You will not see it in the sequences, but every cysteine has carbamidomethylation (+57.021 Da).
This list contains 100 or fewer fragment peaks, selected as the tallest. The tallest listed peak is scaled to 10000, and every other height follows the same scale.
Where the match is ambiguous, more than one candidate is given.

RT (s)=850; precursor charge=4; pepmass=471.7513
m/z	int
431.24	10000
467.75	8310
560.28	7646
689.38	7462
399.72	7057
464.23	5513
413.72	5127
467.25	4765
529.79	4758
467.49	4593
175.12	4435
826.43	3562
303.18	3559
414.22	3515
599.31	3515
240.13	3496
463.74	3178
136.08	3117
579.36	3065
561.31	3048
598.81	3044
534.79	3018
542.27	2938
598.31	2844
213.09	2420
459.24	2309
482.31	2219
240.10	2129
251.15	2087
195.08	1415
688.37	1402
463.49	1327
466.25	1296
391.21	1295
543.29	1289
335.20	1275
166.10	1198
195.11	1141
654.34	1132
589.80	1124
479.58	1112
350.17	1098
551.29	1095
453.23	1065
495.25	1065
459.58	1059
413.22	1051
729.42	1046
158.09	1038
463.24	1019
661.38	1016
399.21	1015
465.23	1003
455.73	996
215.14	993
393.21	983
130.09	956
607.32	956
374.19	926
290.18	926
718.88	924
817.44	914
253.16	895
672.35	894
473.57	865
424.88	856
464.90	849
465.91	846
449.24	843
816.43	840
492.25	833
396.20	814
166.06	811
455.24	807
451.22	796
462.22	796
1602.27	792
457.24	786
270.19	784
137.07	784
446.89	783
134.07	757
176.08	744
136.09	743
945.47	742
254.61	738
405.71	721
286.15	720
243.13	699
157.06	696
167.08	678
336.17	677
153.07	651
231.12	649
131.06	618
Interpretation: LRYQQHLEQKEQQR [0.99]
Chemical formula: C80H130N28O25; Calculated mass: 1882.9762 Da; Intensity explained: 64%
Fragment matches: 175.12 (y1), 303.18 (y2), 431.24 (y3), 560.28 (y4), 688.37 (y5), 816.43 (y6), 945.47 (y7), 529.79 (y8²⁺), 598.31 (y9²⁺), 399.21 (y9³⁺), 270.19 (b2), 561.31 (b4), 689.38 (b5), 826.43 (b6), 413.72 (b6²⁺), 534.79 (b8²⁺), 598.81 (b9²⁺), 158.09 (y1-NH3), 286.15 (y2-NH3), 414.22 (y3-NH3), 542.27 (y4-H2O), 336.17 (y5-NH3²⁺), 399.72 (y6-H2O²⁺), 464.23 (y7-H2O²⁺), 253.16 (b2-NH3), 672.35 (b5-NH3), 589.80 (b9-H2O²⁺), 654.34 (b10-NH3²⁺), 718.88 (b11-NH3²⁺), 661.38 (a5), 467.25 (precursor-H2O⁴⁺), 467.49 (precursor-NH3⁴⁺), 215.14 (int(LE-CO)), 243.13 (int(LE)), 251.15 (int(HL)), 136.08 (imm(Y)), 467.75 (precursor-NH3⁴⁺ iso1), 599.31 (b9²⁺ iso1)

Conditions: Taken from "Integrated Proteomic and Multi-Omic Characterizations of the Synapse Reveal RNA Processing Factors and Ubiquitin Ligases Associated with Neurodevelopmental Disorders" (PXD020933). Organisms in this study: Homo sapiens and Mus musculus. The sample: strain: hiPSC-derived induced neurons; material: induced neurons; time: 3 weeks; extract: postsynaptic density fraction. The peptides result from digestion with trypsin. Mass spectrometer Q Exactive, fragmentation HCD.